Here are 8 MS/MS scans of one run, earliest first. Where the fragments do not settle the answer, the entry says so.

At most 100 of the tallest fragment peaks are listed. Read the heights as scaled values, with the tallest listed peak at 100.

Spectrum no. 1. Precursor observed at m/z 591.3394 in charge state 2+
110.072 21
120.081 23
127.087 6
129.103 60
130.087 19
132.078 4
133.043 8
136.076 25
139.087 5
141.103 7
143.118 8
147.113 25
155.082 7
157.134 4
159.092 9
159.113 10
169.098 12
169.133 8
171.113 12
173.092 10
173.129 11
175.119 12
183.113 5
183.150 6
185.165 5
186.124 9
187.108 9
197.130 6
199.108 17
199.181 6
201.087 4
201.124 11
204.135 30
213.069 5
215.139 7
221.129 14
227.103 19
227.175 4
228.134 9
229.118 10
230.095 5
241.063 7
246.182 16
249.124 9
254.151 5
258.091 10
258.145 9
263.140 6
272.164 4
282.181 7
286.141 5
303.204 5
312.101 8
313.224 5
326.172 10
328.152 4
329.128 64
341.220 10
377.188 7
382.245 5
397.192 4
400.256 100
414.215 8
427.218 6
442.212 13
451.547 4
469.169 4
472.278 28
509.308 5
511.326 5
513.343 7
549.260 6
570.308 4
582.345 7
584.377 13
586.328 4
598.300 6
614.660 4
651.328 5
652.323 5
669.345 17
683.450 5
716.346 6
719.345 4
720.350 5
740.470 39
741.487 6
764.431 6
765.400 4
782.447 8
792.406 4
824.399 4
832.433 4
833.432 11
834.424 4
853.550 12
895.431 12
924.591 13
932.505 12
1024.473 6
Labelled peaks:
147.113: y1
204.135: y2
303.204: y3
400.256: y4
513.343: y5
584.377: y6
683.450: y7
740.470: y8
853.550: y9
924.591: y10
511.326: y11^2
258.091: b2
329.128: b3
442.212: b4
598.300: b6
669.345: b7
129.103: y1-H2O
130.087: y1-NH3
186.124: y2-H2O
187.108: y2-NH3
382.245: y4-H2O
651.328: b7-H2O
133.043: a1
230.095: a2
414.215: a4
570.308: a6
228.134: internal GVA
254.151: internal PVG
282.181: internal PAL
341.220: internal ALGV
509.308: internal PALGVA
Best candidate: C[Carbamidomethyl]PALGVAIPVGK (very high)

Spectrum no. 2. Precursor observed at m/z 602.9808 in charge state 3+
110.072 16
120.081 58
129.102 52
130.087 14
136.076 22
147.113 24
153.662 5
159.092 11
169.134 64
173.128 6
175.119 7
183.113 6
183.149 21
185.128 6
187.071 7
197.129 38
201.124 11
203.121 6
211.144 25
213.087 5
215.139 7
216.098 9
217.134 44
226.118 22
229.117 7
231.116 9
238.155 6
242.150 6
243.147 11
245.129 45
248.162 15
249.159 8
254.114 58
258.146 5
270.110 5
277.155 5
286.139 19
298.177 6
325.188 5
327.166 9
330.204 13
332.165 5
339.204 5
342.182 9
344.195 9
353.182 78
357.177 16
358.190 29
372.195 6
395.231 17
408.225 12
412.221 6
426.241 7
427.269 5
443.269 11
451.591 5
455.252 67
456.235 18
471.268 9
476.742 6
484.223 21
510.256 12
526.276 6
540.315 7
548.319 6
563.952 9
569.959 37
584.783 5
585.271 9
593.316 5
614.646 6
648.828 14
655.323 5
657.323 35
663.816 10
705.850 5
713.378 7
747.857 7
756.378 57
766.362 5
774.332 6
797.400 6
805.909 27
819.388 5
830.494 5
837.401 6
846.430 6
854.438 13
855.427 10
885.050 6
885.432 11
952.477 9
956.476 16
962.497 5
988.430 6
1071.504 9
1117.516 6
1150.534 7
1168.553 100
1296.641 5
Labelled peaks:
147.113: y1
248.162: y2
395.231: y3
510.256: y4
657.323: y5
885.432: y7
956.476: y8
1071.504: y9
1168.553: y10
584.783: y10^2
1296.641: y11
648.828: y11^2
705.850: y12^2
805.909: y14^2
854.438: y15^2
569.959: y15^3
197.129: b2
426.241: b8^2
526.276: b10^2
129.102: y1-H2O
130.087: y1-NH3
1150.534: y10-H2O
747.857: y13-NH3^2
797.400: y14-NH3^2
169.134: a2
298.177: internal PVT
344.195: internal TNK
412.221: internal PVTN
540.315: internal PVTNK
120.081: Imm-F
Best candidate: VPVTNKPDAEVFDFTK (very high)

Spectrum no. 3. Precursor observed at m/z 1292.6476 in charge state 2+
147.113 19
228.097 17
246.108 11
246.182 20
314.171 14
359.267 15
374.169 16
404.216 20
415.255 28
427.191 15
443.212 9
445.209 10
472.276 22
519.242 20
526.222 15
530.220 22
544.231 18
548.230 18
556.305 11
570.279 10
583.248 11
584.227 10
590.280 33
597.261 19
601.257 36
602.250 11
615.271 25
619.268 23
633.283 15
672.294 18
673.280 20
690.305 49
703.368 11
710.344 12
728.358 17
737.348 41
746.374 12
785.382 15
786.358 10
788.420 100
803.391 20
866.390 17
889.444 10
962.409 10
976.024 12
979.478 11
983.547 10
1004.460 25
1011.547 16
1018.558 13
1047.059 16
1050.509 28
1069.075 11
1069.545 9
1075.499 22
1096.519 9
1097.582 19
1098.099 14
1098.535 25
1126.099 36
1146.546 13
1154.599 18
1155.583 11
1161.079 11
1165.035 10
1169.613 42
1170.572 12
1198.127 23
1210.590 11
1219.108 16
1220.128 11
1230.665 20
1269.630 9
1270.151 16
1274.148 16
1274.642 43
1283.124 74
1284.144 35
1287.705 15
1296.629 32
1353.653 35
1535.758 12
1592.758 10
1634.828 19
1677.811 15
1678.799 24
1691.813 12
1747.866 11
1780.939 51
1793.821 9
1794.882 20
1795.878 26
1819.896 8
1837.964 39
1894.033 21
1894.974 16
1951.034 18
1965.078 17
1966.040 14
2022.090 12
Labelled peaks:
147.113: y1
314.171: b3
556.305: b5
703.368: b6
889.444: b8
1004.460: b9
1075.499: b10
1146.546: b11
1274.642: b12
1161.079: y22-H2O^2
Best candidate: IEALEFADDAAKIIDSSSDLDKSK picked at isotope +3 (low)

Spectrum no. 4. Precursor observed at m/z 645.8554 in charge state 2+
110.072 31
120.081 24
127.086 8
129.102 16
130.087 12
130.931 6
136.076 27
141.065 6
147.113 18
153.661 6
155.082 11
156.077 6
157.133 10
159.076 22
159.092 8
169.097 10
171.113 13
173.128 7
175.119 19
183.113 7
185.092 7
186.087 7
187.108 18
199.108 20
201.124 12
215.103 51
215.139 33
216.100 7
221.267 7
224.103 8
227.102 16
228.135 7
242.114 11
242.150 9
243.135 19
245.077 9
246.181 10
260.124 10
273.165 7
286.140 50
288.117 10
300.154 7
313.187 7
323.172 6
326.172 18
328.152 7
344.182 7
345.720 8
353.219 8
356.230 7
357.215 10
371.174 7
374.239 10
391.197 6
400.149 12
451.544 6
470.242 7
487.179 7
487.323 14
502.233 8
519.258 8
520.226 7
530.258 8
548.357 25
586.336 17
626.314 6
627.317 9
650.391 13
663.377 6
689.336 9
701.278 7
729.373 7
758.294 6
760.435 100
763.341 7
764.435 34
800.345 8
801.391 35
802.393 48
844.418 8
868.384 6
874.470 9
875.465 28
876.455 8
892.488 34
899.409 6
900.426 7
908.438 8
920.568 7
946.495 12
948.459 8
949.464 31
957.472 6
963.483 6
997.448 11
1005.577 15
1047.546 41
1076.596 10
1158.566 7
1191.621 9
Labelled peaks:
147.113: y1
246.181: y2
374.239: y3
487.323: y4
650.391: y5
764.435: y6
892.488: y7
1005.577: y8
215.103: b2
286.140: b3
129.102: y1-H2O
130.087: y1-NH3
356.230: y3-H2O
357.215: y3-NH3
875.465: y7-NH3
187.108: a2
300.154: internal DAL
313.187: internal ALQ
391.197: internal NYL
519.258: internal LQNY
136.076: Imm-Y
Best candidate: VDALQNYLQVK (very high)

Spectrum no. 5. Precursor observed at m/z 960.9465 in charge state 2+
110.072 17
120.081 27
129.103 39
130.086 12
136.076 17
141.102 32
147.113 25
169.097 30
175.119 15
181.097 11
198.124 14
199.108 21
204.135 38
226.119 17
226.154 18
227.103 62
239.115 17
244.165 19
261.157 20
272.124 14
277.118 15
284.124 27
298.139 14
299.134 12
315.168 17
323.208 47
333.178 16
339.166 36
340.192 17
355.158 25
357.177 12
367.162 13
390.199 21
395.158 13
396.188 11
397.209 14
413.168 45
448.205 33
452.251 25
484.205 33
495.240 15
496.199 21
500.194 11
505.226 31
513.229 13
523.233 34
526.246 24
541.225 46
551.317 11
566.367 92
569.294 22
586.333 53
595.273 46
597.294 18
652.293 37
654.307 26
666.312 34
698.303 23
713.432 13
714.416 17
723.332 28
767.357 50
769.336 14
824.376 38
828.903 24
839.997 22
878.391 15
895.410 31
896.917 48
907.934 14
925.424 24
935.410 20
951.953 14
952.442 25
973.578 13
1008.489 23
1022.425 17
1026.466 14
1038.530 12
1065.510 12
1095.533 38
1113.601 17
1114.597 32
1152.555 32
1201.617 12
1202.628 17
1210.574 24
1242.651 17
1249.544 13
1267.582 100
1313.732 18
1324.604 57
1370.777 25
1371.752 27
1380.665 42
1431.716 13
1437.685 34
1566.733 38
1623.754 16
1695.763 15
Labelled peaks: no assignments
Best candidate: unassigned

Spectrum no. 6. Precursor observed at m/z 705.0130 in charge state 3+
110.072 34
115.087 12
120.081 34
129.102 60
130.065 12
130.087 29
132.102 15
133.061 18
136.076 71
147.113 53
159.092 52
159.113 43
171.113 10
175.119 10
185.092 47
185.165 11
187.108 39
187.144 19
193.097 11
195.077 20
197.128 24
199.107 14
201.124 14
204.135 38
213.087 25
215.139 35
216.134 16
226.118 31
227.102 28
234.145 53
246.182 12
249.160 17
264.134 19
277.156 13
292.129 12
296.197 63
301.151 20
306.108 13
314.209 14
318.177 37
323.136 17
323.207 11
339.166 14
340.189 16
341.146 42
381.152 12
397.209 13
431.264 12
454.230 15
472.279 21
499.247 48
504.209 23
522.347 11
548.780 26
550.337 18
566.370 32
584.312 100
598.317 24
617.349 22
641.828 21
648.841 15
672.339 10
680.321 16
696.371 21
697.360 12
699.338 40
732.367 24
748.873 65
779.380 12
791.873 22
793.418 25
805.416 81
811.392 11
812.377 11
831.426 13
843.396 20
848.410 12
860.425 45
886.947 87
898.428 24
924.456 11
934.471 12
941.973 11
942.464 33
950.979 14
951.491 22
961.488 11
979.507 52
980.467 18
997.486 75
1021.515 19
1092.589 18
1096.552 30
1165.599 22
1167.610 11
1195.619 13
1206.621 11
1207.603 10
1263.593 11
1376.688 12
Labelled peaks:
147.113: y1
234.145: y2
397.209: y3
199.107: y3^2
454.230: y4
672.339: y6
898.428: y8
1167.610: y10
584.312: y10^2
641.828: y11^2
699.338: y12^2
748.873: y13^2
805.416: y14^2
886.947: y15^2
950.979: y16^2
213.087: b2
341.146: b3
504.209: b4
129.102: y1-H2O
130.087: y1-NH3
216.134: y2-H2O
941.973: y16-H2O^2
942.464: y16-NH3^2
195.077: b2-H2O
323.136: b3-H2O
185.092: a2
292.129: internal AGY
120.081: Imm-F
136.076: Imm-Y
Best candidate: DPQYLVDDLRPEFAGYSK (very high)

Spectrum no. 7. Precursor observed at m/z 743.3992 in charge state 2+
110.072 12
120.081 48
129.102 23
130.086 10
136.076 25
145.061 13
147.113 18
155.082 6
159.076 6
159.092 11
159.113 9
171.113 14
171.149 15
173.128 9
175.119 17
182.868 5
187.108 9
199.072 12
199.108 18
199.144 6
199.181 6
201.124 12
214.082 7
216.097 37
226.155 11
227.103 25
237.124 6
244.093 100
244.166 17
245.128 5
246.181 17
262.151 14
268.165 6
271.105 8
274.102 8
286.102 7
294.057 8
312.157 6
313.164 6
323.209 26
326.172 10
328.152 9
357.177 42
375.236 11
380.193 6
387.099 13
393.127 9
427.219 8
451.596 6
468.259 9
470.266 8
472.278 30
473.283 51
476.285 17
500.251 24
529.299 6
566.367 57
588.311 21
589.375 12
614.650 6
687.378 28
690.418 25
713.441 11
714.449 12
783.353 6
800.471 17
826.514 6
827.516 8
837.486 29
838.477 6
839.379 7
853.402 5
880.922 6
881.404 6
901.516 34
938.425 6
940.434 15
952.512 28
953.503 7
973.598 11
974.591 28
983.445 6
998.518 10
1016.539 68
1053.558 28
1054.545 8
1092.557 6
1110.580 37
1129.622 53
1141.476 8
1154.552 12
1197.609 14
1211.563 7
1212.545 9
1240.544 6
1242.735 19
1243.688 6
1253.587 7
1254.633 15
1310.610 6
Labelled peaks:
175.119: y1
473.283: y4
588.311: y5
687.378: y6
800.471: y7
901.516: y8
1016.539: y9
1129.622: y10
244.093: b2
357.177: b3
470.266: b4
216.097: a2
Best candidate: [Carbamidomethyl]-GEIIDTLVDGLQR (low); or GE[Carbamidomethyl]IIDTLVDGLQR (very low)
The fragments leave the site open.

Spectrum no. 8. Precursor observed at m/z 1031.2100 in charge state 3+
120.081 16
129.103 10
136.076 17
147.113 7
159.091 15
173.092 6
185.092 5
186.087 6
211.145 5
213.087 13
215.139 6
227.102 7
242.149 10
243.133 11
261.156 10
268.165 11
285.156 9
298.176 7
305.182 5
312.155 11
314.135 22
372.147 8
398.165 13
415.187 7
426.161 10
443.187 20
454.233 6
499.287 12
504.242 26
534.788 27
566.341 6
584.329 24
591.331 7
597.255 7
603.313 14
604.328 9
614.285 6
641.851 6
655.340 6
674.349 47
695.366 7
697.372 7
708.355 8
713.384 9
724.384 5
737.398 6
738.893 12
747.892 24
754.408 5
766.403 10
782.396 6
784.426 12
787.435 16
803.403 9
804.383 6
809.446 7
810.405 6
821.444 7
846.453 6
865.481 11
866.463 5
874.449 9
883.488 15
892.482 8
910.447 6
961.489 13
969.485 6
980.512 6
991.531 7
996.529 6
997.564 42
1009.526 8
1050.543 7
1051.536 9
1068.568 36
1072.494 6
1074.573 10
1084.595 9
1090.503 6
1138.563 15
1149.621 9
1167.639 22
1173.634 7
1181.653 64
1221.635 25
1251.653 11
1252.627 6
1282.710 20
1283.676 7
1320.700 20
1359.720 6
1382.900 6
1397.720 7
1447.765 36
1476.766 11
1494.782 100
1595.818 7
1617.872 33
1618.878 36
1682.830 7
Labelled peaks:
147.113: y1
261.156: y2
504.242: y4
603.313: y5
674.349: y6
787.435: y7
997.564: y9
499.287: y9^2
1084.595: y10
1181.653: y11
591.331: y11^2
1282.710: y12
641.851: y12^2
1397.720: y13
1494.782: y14
747.892: y14^2
1595.818: y15
173.092: b2
713.384: b7
784.426: b8
883.488: b9
1068.568: b11
1167.639: b12
129.103: y1-H2O
1476.766: y14-H2O
738.893: y14-H2O^2
268.165: b3-H2O
454.233: b5-NH3
695.366: b7-H2O
766.403: b8-H2O
865.481: b9-H2O
866.463: b9-NH3
980.512: b10-NH3
1050.543: b11-H2O
1051.536: b11-NH3
1149.621: b12-H2O
185.092: internal PS
186.087: internal QG
211.145: internal PL
213.087: internal PD
215.139: internal TL
242.149: internal LQ
243.133: internal LE
285.156: internal AVN
298.176: internal SPL
314.135: internal TPD
Best candidate: ATLQGLEAVNAVLESTPDTPSPLIAVNENK (very high)

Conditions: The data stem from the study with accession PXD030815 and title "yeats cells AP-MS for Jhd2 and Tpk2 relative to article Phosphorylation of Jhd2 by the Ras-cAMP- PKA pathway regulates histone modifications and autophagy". In terms of species, the sample is from Saccharomyces cerevisiae. The study asks how glucose availability, via the Ras-cAMP-PKA pathway, regulates histone H3K4 trimethylation through phosphorylation of the demethylase Jhd2 by the PKA subunit Tpk2. Affinity purification-mass spectrometry of tagged Jhd2 and Tpk2 from yeast was used to find interacting proteins and to map Jhd2 phosphorylation sites (S321, S340). Recorded for this sample: material: affinity-purified protein complexes from cell lysate; medium: YPD rich medium; time: grown to OD600 1.0; extract: anti-FLAG or IgG bead affinity purification, on-bead trypsin digest. The digesting enzyme was trypsin. Peptides were fragmented with HCD and the spectra were recorded on Q Exactive HF.